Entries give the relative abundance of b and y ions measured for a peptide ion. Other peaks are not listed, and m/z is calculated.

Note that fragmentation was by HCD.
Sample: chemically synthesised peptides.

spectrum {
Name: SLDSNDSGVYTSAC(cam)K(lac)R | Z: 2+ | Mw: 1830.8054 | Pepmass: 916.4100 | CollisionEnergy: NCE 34
175.119, 100 "y1"
201.123, 62 "b2"
316.150, 50 "b3"
375.235, 22 "y2"
403.182, 13 "b4"
776.306, 6 "b8"
1113.536, 56 "y9"
}

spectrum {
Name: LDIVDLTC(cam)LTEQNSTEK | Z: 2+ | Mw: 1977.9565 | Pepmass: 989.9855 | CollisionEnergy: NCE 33
147.113, 21 "y1"
229.118, 82 "b2"
276.155, 6 "y2"
342.202, 95 "b3"
377.203, 11 "y3"
441.271, 9 "b4"
464.235, 18 "y4"
556.298, 35 "b5"
578.278, 32 "y5"
706.337, 42 "y6"
835.379, 41 "y7"
936.427, 80 "y8"
1049.511, 47 "y9"
1209.542, 94 "y10"
1310.589, 100 "y11"
1423.673, 26 "y12"
1538.700, 59 "y13"
1637.769, 12 "y14"
}

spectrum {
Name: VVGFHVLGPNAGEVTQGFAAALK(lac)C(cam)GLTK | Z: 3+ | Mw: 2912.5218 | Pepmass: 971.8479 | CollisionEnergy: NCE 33
147.113, 19 "y1"
199.144, 15 "b2"
248.160, 36 "y2"
256.166, 11 "b3"
361.245, 12 "y3"
403.234, 4 "b4"
418.266, 44 "y4"
510.785, 11 "b10(2+)"
540.293, 38 "b5"
546.303, 25 "b11(2+)"
574.814, 22 "b12(2+)"
639.361, 66 "b6"
654.853, 4 "y12(2+)"
688.870, 4 "b14(2+)"
718.882, 4 "y13(2+)"
739.394, 15 "b15(2+)"
752.445, 71 "b7"
803.423, 4 "b16(2+)"
809.467, 49 "b8"
831.934, 32 "b17(2+)"
940.986, 5 "b19(2+)"
1020.562, 27 "b10"
1053.038, 8 "y20(2+)"
1091.600, 41 "b11"
1148.621, 32 "b12"
1277.664, 100 "b13"
1308.698, 42 "y12"
1376.732, 53 "b14"
1477.780, 15 "b15"
1605.838, 5 "b16"
}

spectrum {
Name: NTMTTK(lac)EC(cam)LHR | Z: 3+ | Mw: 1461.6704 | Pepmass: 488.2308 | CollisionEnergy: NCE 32
156.593, 4 "y2(2+)"
175.119, 100 "y1"
216.098, 38 "b2"
312.178, 48 "y2"
347.138, 2 "b3"
357.671, 1 "y5(2+)"
425.262, 32 "y3"
457.729, 1 "y6(2+)"
549.234, 6 "b5"
585.293, 13 "y4"
749.350, 2 "b6"
}

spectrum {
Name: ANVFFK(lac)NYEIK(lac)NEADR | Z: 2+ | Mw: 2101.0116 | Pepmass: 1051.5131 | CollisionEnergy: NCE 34
175.119, 66 "y1"
186.087, 89 "b2"
285.156, 66 "b3"
290.146, 9 "y2"
361.183, 23 "y3"
432.224, 14 "b4"
579.293, 9 "b5"
604.269, 34 "y5"
762.370, 9 "y11(2+)"
804.385, 55 "y6"
917.469, 44 "y7"
1046.511, 58 "y8"
1209.575, 51 "y9"
1323.618, 100 "y10"
1523.734, 65 "y11"
1670.802, 53 "y12"
1817.870, 21 "y13"
}

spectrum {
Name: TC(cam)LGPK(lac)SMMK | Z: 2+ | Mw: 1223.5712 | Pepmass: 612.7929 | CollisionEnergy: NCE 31
147.113, 35 "y1"
262.086, 1 "b2"
278.153, 8 "y2"
397.201, 19 "y6(2+)"
409.194, 10 "y3"
432.191, 25 "b4"
496.226, 33 "y4"
696.342, 9 "y5"
793.395, 46 "y6"
850.416, 100 "y7"
963.500, 85 "y8"
}

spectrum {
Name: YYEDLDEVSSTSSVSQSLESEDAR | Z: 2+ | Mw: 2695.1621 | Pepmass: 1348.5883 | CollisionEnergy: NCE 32
175.119, 12 "y1"
246.156, 56 "y2"
327.134, 38 "b2"
361.183, 25 "y3"
456.177, 33 "b3"
571.203, 19 "b4"
577.258, 35 "y5"
706.300, 45 "y6"
799.314, 9 "b6"
835.379, 5 "y16(2+)"
906.416, 65 "y8"
928.357, 16 "b7"
1027.426, 27 "b8"
1034.475, 13 "y9"
1114.458, 3 "b9"
1121.507, 100 "y10"
1201.490, 2 "b10"
1220.575, 15 "y11"
1307.607, 6 "y12"
1389.569, 5 "b12"
1394.639, 18 "y13"
1495.687, 6 "y14"
1575.670, 8 "b14"
1582.719, 59 "y15"
1669.751, 85 "y16"
1768.820, 14 "y17"
1897.862, 3 "y18"
}